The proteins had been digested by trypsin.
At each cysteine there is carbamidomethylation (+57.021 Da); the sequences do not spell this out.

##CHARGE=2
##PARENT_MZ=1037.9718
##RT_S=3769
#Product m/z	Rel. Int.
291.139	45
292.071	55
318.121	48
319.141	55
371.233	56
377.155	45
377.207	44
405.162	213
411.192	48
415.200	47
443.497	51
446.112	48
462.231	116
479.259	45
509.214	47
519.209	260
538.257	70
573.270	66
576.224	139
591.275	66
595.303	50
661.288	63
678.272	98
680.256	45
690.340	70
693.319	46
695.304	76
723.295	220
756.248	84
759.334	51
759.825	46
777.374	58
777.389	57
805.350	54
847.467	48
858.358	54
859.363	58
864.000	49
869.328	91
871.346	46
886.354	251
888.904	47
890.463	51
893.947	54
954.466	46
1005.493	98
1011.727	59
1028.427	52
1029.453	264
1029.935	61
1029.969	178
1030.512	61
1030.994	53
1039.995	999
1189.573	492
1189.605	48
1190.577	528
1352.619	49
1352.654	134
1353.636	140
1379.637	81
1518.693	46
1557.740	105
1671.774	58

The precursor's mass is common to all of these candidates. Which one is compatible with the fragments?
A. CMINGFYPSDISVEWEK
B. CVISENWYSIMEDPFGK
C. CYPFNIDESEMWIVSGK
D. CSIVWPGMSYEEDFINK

Choice A, CMINGFYPSDISVEWEK. Compare the matched b and y ions: 13 for A, 0 for B, 0 for C and 0 for D.

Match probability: 99%
Peak identities:
ion	m/z
int. NGF	319.14
b3	405.16
int. VEW	415.20
y3	462.23
b4	519.21
y9-NH3^2+	538.26
y4-H2O	573.27
b5	576.22
y4	591.28
y5	690.34
a6	695.30
b6	723.30
y6	777.37
a7	858.36
a7 iso1	859.36
b7-NH3	869.33
b7	886.35
y7	890.46
y8	1005.49
precursor-NH3^2+	1029.45
y10	1189.57
y10 iso1	1190.58
y11	1352.65